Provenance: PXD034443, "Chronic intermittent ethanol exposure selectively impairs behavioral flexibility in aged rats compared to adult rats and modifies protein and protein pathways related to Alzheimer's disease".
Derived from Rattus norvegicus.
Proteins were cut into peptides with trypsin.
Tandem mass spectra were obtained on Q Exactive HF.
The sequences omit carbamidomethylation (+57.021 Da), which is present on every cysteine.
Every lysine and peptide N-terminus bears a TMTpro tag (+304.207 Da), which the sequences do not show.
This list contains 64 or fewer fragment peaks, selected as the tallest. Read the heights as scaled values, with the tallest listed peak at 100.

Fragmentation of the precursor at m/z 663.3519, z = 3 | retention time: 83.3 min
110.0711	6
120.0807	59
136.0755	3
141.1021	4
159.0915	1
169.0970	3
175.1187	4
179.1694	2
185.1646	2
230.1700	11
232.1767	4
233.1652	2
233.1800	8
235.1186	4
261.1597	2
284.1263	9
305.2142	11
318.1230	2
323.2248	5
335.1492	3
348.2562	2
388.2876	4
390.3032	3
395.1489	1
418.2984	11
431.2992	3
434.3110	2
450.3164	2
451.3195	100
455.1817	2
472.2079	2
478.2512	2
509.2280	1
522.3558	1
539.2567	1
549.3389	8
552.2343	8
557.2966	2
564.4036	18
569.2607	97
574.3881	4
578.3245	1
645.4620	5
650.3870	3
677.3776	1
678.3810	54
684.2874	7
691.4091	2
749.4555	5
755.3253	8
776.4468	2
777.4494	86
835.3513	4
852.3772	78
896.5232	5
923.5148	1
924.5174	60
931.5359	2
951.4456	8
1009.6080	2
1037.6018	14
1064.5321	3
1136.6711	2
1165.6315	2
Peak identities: 175.1187 (y1 +R) | 335.1492 (y2 +C) | 472.2079 (y3 +H) | 569.2607 (y4 +P) | 684.2874 (y5 +D) | 755.3253 (y6 +A) | 852.3772 (y7 +P) | 951.4456 (y8 +V) | 1064.5321 (y9 +L) | 418.2984 (b1 +I) | 549.3389 (b2 +M) | 678.3810 (b3 +E) | 777.4494 (b4 +V) | 924.5174 (b5 +F) | 1037.6018 (b6 +L) | 1136.6711 (b7 +V) | 318.1230 (y2-NH3) | 455.1817 (y3-NH3) | 552.2343 (y4-NH3) | 835.3513 (y7-NH3) | 390.3032 (a1) | 650.3870 (a3) | 749.4555 (a4) | 896.5232 (a5) | 1009.6080 (a6) | 141.1021 (PA-CO internal) | 169.0970 (PA internal) | 233.1652 (FL-CO internal) | 235.1186 (PH internal) | 261.1597 (FL internal) | 284.1263 (PAD internal) | 395.1489 (PHC internal) | 110.0711 (imm. H) | 120.0807 (imm. F) | 305.2142 (tag ion)
Peptide: IMEVFLVPADPHCR
Match probability: 0.99
Modifications: only the fixed ones | Formula: C83[13C]7H143N21[15N]2O23S2 | Calculated monoisotopic mass: 1987.0344 Da | Explained intensity: 75% | Backbone bonds with an ion: 13 of 13 | Order not shown by the fragments: none